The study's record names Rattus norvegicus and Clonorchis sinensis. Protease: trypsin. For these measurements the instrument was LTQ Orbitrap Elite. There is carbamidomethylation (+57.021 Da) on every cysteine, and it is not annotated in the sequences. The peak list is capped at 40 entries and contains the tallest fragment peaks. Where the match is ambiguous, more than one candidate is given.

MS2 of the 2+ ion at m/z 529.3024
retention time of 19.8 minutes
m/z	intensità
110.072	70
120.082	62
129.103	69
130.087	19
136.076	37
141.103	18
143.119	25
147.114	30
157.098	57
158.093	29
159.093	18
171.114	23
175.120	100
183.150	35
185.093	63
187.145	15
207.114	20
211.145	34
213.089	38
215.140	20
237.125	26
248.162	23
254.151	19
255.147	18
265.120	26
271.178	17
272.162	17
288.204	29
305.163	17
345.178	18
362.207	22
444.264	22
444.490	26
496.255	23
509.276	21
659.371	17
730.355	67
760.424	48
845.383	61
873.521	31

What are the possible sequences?
1. SPLTLEELR (0.99)

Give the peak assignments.
- a2, 157.098
- y1-NH3, 158.093
- y1, 175.120
- b2, 185.093
- y2-NH3, 271.178
- y2, 288.204
- y5, 659.371
- y6, 760.424

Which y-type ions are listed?
y1, y2, y5 and y6.

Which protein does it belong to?
NADH-cytochrome b5 reductase (CSKR_104453, A0A3R7DDF7, Clonorchis sinensis), residues 538 to 546; number of other genes with the same peptide: 1.